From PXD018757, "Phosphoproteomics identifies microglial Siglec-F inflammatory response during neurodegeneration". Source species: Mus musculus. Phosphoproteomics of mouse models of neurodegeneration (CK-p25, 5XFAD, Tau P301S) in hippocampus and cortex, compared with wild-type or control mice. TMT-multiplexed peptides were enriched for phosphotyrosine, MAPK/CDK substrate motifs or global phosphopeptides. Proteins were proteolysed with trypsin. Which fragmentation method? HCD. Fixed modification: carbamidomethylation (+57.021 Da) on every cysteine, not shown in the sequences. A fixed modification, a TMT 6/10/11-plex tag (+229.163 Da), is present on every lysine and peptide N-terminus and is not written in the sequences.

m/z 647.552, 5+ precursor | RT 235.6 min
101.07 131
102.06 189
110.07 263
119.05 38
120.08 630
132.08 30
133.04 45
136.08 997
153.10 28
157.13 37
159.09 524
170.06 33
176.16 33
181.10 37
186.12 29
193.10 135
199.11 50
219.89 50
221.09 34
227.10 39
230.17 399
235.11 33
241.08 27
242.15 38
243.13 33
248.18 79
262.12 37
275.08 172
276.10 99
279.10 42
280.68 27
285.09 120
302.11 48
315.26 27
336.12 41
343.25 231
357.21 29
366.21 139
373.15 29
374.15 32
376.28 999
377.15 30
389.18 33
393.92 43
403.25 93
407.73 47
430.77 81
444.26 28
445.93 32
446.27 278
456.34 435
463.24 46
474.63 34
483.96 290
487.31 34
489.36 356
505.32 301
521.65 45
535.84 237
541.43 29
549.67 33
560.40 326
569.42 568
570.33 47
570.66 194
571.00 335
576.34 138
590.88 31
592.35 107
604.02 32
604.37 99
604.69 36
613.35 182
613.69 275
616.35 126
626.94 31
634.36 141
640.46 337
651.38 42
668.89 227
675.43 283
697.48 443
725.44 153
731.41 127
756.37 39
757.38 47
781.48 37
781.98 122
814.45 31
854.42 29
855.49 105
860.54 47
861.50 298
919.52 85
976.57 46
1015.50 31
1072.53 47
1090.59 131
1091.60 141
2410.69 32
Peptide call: ICKPLHELIM[+15.9949]QLLEET[+79.9663]PEEK
Conf.: 99%
Mods: oxidation on M10 and phosphorylation on T16 | Formula: C132[13C]12H241N29[15N]3O44PS2 | Share of listed intensity explained: 44% | Bonds covered: 13 of 19 | Protein's organism: Mus musculus
Marked peaks:
mz,ion
376.28,y1
505.32,y2
634.36,y3
731.41,y4
366.21,y4++
343.25,b1
860.54,b3
430.77,b3++
535.84,b5++
604.37,b6++
403.25,b6+++
668.89,b7++
446.27,b7+++
725.44,b8++
483.96,b8+++
781.98,b9++
521.65,b9+++
855.49,b10++
570.66,b10+++
919.52,b11++
613.35,b11+++
487.31,y2-H2O
616.35,y3-H2O
357.21,y4-H2O++
814.45,y5-H3PO4
407.73,y5-H3PO4++
1072.53,y7-H3PO4
315.26,a1
389.18,internal IM[+15.9949]Q
101.07,immonium Q
102.06,immonium E
110.07,immonium H
133.04,immonium C(cam)
230.17,cleaved tag
571.00,b10+++ M+1
613.69,b11+++ M+1
Apparently also in the isolation window: LLLAGYDDFNCNVWDALK (4+, m/z 647.09): b2 456.34, y2 489.36, y3 560.40, b3 569.42, b4 640.46, y4 675.43, b5 697.48, y5 861.50, b8 1090.59